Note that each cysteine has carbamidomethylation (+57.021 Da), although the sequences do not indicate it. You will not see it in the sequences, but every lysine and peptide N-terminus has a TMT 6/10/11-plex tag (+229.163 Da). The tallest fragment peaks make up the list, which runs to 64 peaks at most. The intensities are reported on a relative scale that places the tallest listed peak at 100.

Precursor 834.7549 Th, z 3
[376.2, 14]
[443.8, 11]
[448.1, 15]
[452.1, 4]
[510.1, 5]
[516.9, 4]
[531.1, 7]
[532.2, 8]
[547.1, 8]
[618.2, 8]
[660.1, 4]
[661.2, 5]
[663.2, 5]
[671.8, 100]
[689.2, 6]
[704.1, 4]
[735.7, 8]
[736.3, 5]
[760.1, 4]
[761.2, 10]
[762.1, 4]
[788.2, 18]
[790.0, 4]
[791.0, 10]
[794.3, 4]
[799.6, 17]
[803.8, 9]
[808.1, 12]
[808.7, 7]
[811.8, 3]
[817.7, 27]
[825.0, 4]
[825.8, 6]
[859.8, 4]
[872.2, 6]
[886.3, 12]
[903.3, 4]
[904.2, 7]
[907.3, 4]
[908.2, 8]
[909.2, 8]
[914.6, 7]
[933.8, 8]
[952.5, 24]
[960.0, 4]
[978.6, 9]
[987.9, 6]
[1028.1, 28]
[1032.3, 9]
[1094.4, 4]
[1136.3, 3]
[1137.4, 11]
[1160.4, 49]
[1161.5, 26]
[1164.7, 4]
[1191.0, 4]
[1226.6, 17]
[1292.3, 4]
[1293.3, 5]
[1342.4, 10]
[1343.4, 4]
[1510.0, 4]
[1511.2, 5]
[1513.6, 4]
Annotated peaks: 448.1: y3, 547.1: y4, 618.2: y5, 904.2: y9, 1342.4: y13, 671.8: y13++, 903.3: b5, 1032.3: b6, 1160.4: b7, 978.6: b16++, 1028.1: b17++, 1164.7: b19++, 933.8: b15-H2O++, 661.2: a3, 735.7: y14++ or b10++, 791.0: b11-H2O++ or y15-H2O++, 886.3: y9-H2O or b5-NH3, 1161.5: b7 M+1, 1343.4: y13 M+1
Peptide matches:
1. QIW[Dioxidation]TLEQPPDEAGSAAVCLR, favoured
Measured neutral mass: 2501.243 Da

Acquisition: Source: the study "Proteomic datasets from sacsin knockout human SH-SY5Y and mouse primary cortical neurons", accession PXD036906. The biological source of the sample is Mus musculus. Proteolysis: trypsin. Fragmented using CID. MS2 resolution: low (0.5 m/z tolerance).